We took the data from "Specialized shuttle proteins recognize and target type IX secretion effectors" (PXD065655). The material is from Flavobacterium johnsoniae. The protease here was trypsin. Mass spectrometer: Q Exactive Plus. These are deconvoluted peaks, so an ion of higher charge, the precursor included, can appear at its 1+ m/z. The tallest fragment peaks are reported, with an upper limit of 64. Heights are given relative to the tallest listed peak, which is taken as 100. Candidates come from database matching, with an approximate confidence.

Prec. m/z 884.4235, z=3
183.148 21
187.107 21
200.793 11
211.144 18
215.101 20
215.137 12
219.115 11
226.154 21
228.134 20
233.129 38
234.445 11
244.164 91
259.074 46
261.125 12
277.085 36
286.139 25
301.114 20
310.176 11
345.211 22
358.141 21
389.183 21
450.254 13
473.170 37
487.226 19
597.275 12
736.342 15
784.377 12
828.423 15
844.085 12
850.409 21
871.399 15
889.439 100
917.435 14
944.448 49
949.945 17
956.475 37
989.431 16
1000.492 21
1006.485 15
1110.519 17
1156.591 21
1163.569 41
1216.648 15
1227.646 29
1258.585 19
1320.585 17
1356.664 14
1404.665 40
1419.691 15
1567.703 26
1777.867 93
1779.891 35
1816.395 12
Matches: {"GVEM[Oxidation]VDVQPIYFDYDKYDITPK": "strong"}
PTMs: oxidation on M4 | Precursor error: -1.0 ppm | Bond coverage: 6 of 21 | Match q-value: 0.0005 | Taxon: Flavobacterium johnsoniae
Explained peaks:
183.148 21 ?
187.107 21 ?
200.793 11 ?
211.144 18 ?
215.101 20 ?
215.137 12 ?
219.115 11 ?
226.154 21 y2-H2O
228.134 20 ?
233.129 38 ?
234.445 11 ?
244.164 91 y2
259.074 46 ?
261.125 12 ?
277.085 36 ?
286.139 25 b3
301.114 20 ?
310.176 11 ?
345.211 22 y3
358.141 21 ?
389.183 21 ?
450.254 13 ?
473.170 37 ?
487.226 19 ?
597.275 12 ?
736.342 15 ?
784.377 12 y12^2
828.423 15 ?
844.085 12 ?
850.409 21 ?
871.399 15 ?
889.439 100 y14^2
917.435 14 ?
944.448 49 y15-H2O^2
949.945 17 ?
956.475 37 ?
989.431 16 ?
1000.492 21 ?
1006.485 15 ?
1110.519 17 ?
1156.591 21 ?
1163.569 41 ?
1216.648 15 ?
1227.646 29 ?
1258.585 19 ?
1320.585 17 ?
1356.664 14 ?
1404.665 40 y11
1419.691 15 ?
1567.703 26 y12
1777.867 93 y14
1779.891 35 ?
1816.395 12 ?